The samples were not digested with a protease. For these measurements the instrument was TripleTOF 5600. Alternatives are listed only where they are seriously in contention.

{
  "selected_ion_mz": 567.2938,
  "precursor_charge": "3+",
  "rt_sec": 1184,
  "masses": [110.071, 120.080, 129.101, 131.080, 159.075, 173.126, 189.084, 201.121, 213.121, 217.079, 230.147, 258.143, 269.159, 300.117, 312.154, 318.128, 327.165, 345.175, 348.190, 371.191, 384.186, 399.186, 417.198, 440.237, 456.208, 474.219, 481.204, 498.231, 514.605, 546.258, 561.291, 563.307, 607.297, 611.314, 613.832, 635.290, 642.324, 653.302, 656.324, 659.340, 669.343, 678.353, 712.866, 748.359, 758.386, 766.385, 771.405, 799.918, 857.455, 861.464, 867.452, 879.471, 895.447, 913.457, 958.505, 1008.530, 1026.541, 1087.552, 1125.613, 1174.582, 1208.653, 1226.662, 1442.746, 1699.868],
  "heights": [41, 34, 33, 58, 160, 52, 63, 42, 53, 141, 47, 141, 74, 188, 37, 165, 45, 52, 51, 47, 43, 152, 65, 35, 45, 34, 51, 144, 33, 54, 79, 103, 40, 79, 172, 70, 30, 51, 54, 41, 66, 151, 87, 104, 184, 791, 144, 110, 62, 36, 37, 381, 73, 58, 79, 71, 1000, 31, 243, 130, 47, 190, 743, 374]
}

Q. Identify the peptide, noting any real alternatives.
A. TGVSETVFLPREDHL
Assignment confidence: 0.99
Other possibilities: none

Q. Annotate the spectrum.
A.
m/z 110.071: H immonium
m/z 120.080: F immonium
m/z 131.080: a2
m/z 159.075: b2
m/z 173.126: internal TV-CO
m/z 189.084: internal SE-CO
m/z 201.121: internal TV
m/z 217.079: internal SE
m/z 230.147: a3
m/z 258.143: b3
m/z 269.159: y2
m/z 300.117: internal SET-H2O
m/z 318.128: internal SET
m/z 327.165: b4-H2O
m/z 345.175: b4
m/z 348.190: internal TVF
m/z 384.186: y3
m/z 417.198: internal VSET
m/z 440.237: y7++
m/z 456.208: b5-H2O
m/z 474.219: b5
m/z 498.231: internal PRED
m/z 514.605: y13+++
m/z 561.291: prec-H2O+++
m/z 563.307: y9++
m/z 613.832: y10++
m/z 635.290: internal PREDH
m/z 656.324: b7-H2O
m/z 669.343: y5
m/z 678.353: y11++
m/z 712.866: y12-H2O++
m/z 748.359: y6-H2O
m/z 766.385: y6
m/z 771.405: y13++
m/z 799.918: y14++
m/z 861.464: y7-H2O
m/z 879.471: y7
m/z 1008.530: y8-H2O
m/z 1026.541: y8
m/z 1125.613: y9
m/z 1208.653: y10-H2O
m/z 1226.662: y10
m/z 1442.746: y12
m/z 1699.868: prec